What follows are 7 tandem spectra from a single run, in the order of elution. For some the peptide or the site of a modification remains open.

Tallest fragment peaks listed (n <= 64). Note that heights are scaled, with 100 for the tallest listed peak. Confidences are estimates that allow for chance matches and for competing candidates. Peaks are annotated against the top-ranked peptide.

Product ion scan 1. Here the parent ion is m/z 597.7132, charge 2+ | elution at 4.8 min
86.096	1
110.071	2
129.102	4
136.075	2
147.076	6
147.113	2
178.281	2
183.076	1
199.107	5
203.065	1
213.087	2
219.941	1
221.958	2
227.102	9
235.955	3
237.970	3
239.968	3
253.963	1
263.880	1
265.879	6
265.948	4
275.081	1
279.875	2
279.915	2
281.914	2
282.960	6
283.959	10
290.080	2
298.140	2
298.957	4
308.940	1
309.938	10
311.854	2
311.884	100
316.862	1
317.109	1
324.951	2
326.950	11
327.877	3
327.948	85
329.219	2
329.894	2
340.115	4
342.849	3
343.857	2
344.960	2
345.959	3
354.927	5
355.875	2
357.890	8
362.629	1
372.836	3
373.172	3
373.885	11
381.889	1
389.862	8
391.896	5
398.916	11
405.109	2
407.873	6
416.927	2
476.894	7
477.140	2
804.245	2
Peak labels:
mz,ion
147.076,y2
373.172,y4
203.065,b2
317.109,b3
477.140,b4
804.245,b7-H2O
Call: SDNC(cam)EDTPEAG, 75% / something unlisted, 25%

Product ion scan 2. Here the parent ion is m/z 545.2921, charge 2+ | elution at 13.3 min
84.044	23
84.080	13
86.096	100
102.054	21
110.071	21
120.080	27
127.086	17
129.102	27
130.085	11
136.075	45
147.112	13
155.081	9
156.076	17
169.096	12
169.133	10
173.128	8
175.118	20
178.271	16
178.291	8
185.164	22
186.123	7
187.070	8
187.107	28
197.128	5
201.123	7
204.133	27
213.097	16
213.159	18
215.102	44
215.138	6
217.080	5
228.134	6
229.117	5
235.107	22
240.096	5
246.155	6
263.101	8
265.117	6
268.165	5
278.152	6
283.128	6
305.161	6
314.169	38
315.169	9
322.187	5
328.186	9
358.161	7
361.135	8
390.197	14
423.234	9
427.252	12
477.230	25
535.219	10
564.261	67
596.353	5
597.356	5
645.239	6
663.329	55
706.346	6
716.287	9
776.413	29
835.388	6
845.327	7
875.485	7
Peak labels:
mz,ion
147.112,y1
204.133,y2
390.197,y4
477.230,y5
564.261,y6
663.329,y7
776.413,y8
875.485,y9
215.102,b2
314.169,b3
427.252,b4
129.102,y1-H2O
130.085,y1-NH3
186.123,y2-H2O
315.169,y3-H2O
187.107,a2
185.164,int(VL-CO)
187.070,int(GE)
213.159,int(VL)
328.186,int(DVL)
361.135,int(SSGE)
84.044,immonium E-H2O
84.080,immonium K-NH3
86.096,immonium L/I
102.054,immonium E
Call: VDVLVSSGEGK, 99%
Modifications: none | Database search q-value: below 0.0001 | Order not shown by the fragments: V1-D2, G8-E9

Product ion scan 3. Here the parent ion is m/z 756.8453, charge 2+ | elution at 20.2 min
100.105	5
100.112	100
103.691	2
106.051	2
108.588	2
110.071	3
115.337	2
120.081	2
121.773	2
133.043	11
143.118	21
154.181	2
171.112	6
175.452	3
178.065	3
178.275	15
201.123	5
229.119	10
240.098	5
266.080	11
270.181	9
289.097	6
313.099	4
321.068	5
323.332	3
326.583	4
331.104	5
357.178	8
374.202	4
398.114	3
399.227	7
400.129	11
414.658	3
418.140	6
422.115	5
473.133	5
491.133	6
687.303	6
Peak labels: -
Call: none found

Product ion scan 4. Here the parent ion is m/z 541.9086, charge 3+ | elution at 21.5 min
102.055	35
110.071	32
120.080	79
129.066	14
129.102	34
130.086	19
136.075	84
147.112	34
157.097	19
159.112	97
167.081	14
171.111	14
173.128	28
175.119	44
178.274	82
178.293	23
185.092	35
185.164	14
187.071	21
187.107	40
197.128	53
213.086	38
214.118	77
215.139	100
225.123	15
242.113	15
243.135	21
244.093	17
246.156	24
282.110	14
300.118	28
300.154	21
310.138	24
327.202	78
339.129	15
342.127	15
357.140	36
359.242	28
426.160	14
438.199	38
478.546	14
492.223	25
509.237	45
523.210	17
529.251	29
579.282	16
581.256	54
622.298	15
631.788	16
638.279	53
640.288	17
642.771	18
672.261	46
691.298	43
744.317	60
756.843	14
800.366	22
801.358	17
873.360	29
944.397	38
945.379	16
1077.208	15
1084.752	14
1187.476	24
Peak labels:
mz,ion
175.119,y1
246.156,y2
359.242,y3
581.256,y4
744.317,y5
873.360,y6
944.397,y7
1187.476,y9
642.771,y10++
691.298,y11++
243.135,b2
225.123,b2-H2O
102.055,a1
215.139,a2
310.138,int(PPD)
438.199,int(PPDQ)
509.237,int(PPDQA)
638.279,int(PPDQAE)
136.075,immonium Y
Call: ELPPDQAEYC(cys)IAR, 90%
Modifications: cysteinylation on C10 | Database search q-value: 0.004 | Order not shown by the fragments: E1-L2, D5-Q6

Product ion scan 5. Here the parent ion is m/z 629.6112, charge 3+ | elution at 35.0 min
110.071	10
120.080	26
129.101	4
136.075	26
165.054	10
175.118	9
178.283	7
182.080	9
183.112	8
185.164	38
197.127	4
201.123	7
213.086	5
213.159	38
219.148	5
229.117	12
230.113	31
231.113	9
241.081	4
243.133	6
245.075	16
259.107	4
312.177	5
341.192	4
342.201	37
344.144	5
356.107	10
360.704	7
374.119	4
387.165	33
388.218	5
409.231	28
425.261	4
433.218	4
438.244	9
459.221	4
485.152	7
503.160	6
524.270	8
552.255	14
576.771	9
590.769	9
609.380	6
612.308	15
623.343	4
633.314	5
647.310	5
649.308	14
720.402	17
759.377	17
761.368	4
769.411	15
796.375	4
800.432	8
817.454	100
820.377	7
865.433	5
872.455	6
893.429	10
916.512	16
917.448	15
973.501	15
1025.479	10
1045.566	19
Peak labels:
mz,ion
230.113,y2
1025.479,y9
374.119,b3
503.160,b4
213.086,y2-NH3
241.081,b2-H2O
356.107,b3-H2O
485.152,b4-H2O
110.071,immonium H
120.080,immonium F
136.075,immonium Y
Call: EEDEVYPPGPYHPFPN, 65% / something unlisted, 35%

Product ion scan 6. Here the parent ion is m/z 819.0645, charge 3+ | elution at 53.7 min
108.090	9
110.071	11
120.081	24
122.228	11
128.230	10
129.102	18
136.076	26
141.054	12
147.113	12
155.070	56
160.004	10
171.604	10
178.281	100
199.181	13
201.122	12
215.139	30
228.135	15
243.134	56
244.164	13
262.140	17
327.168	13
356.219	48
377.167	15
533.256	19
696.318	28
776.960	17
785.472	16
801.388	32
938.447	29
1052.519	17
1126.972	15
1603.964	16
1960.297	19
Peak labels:
mz,ion
147.113,y1
262.140,y2
377.167,y3
533.256,y5
696.318,y6
938.447,y8
243.134,b2
356.219,b3
129.102,y1-H2O
215.139,a2
136.076,immonium Y
Call: LELLVGSPASC(cam)M(ox)ELELYGVDDK picked at isotope +1, 85% / something unlisted, 15%
Modifications: carbamidomethylation on C11 and oxidation on M12 | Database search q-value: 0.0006 | Order not shown by the fragments: L1-E2, L4-L14, E15-L16, G18-V19

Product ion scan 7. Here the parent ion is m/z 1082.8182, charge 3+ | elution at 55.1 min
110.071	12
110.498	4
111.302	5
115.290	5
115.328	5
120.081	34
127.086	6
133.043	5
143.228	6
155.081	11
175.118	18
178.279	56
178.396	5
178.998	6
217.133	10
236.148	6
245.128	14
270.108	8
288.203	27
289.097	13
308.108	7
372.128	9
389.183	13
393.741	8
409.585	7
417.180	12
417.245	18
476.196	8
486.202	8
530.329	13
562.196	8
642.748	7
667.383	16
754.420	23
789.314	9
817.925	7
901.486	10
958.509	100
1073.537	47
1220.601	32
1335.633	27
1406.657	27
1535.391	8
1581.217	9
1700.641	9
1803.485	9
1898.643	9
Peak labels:
mz,ion
175.118,y1
288.203,y2
417.245,y3
530.329,y4
667.383,y5
754.420,y6
901.486,y7
958.509,y8
1073.537,y9
1220.601,y10
1335.633,y11
1406.657,y12
270.108,b3-H2O
417.180,b4-H2O
127.086,int(GP-CO)
155.081,int(GP)
217.133,int(PF-CO)
245.128,int(PF)
289.097,int(C(cam)Q)
308.108,int(FC(cam))
389.183,int(SGPF)
110.071,immonium H
120.081,immonium F
133.043,immonium C(cam)
Call: EGTFC(cam)QTASGQDGSGPFLADFN(deam)GFSHLELR, 90%
Modifications: carbamidomethylation on C5 and deamidation on N22 | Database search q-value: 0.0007 | Order not shown by the fragments: E1-L18

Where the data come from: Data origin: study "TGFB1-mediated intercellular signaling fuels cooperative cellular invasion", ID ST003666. The sample derives from Homo sapiens. Sample details: material: conditioned medium; strain: follower subpopulation. Digested with trypsin. Data were collected with HCD fragmentation on Thermo Orbitrap Fusion Lumos Tribrid.